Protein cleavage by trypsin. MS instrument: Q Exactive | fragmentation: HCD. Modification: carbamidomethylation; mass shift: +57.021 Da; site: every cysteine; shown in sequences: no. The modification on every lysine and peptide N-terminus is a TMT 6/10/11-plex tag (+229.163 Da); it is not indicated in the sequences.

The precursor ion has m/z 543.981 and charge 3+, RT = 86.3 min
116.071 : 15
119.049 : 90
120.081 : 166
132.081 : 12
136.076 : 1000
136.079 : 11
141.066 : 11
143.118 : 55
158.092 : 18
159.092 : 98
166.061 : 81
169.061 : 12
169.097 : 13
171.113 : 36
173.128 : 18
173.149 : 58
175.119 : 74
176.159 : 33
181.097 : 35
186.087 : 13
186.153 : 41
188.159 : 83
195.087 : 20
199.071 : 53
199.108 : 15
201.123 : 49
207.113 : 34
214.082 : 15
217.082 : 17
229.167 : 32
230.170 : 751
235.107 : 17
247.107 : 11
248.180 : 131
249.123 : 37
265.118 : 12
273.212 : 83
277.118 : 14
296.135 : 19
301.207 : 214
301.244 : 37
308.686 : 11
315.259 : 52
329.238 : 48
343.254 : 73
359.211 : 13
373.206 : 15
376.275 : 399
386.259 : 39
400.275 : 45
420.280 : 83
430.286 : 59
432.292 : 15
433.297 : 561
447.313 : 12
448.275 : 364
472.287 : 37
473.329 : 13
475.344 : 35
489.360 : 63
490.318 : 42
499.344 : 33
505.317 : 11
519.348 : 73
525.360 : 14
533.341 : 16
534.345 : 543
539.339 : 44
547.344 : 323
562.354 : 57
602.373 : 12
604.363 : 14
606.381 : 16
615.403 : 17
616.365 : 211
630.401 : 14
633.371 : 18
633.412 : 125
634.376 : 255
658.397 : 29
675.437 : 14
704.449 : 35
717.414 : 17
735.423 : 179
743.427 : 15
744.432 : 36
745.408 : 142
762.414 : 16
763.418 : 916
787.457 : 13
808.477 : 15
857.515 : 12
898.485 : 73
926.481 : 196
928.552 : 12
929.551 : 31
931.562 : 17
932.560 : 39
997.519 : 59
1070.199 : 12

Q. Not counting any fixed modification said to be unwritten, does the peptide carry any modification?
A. The answer is no.

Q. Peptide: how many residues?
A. It contains 11 residues.

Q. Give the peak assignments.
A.
120.081: immonium F
136.076: immonium Y
143.118: int(AV-CO)
171.113: int(AV)
173.128: int(VT-CO)
199.071: int(SE-H2O)
201.123: int(VT)
207.113: int(YA-CO)
217.082: int(SE)
230.170: intact tag
235.107: int(YA)
273.212: a1
301.207: b1
376.275: y1
420.280: a2
433.297: y2
448.275: b2
519.348: a3
534.345: y3
547.344: b3
606.381: a4
615.403: y4-H2O
616.365: b4-H2O
633.412: y4
634.376: b4
704.449: y5
735.423: a5
745.408: b5-H2O
763.418: b5
898.485: a6
926.481: b6
997.519: b7

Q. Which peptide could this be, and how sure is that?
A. AFVSEYAVTGK (confident, 99%)

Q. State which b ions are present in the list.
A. b1, b2, b3, b4, b5, b6 and b7.

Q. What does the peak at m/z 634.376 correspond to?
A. The identity of the m/z 634.376 peak is b4: the first 4 residues (AFVS), charge 1+.

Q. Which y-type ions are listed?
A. y1, y2, y3, y4 and y5.